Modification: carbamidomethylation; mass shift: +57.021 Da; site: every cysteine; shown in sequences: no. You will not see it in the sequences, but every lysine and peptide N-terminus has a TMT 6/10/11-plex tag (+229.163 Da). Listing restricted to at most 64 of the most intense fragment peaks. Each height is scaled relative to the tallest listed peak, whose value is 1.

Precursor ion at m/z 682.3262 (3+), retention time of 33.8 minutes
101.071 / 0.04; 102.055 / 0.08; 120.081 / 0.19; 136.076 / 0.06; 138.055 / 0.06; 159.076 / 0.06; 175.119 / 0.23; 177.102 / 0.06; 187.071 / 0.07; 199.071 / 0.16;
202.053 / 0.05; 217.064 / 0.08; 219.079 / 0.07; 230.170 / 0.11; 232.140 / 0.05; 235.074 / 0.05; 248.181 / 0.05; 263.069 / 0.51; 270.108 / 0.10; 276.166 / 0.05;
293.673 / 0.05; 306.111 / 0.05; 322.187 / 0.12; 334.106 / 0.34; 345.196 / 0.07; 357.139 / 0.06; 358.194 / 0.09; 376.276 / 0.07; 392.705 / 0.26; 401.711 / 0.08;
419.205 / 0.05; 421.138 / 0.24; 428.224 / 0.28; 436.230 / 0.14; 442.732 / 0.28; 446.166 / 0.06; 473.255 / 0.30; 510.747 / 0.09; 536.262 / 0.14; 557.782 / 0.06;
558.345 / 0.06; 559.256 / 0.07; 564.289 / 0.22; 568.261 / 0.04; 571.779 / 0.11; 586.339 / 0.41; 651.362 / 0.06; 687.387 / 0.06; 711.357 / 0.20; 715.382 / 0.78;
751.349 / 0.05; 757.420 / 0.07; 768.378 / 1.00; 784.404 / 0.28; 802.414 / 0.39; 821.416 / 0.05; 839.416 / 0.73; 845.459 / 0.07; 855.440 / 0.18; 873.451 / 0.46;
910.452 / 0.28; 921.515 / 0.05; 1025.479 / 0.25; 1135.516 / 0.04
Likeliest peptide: DQLESAM[Oxidation]DAAGFQNFR (high, 99%)
Modifications: oxidation on M7 | Chemical formula: C84[13C]4H134N23[15N]O30S | Calculated mass: 2043.9523 Da | Intensity explained: 75% | Cleavages seen: 15 of 15 | Protein's organism: Oceanidesulfovibrio marinus
Interpreted peaks: 175.119 = y1, 322.187 = y2, 436.230 = y3, 564.289 = y4, 711.357 = y5, 768.378 = y6, 839.416 = y7, 910.452 = y8, 1025.479 = y9, 345.196 = b1, 473.255 = b2, 586.339 = b3, 715.382 = b4, 802.414 = b5, 873.451 = b6, 1135.516 = b8, 419.205 = y3-NH3, 751.349 = y6-NH3, 784.404 = b5-H2O, 855.440 = b6-H2O, 558.345 = a3, 687.387 = a4, 845.459 = a6, 159.076 = int SA, 187.071 = int DA, 219.079 = int AM[Oxidation], 235.074 = int M[Oxidation]D-CO, 263.069 = int M[Oxidation]D, 306.111 = int SAM[Oxidation], 334.106 = int AM[Oxidation]D, 421.138 = int SAM[Oxidation]D, 101.071 = immonium Q, 102.055 = immonium E, 120.081 = immonium F, 230.170 = whole tag

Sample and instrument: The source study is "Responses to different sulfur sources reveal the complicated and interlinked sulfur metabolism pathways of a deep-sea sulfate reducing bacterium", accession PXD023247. Species: Oceanidesulfovibrio marinus. Sample conditions: run type: fraction series; strain: CS1; material: cells. Enzymatic digestion was performed using trypsin. How were the spectra acquired? On Q Exactive Plus, using HCD.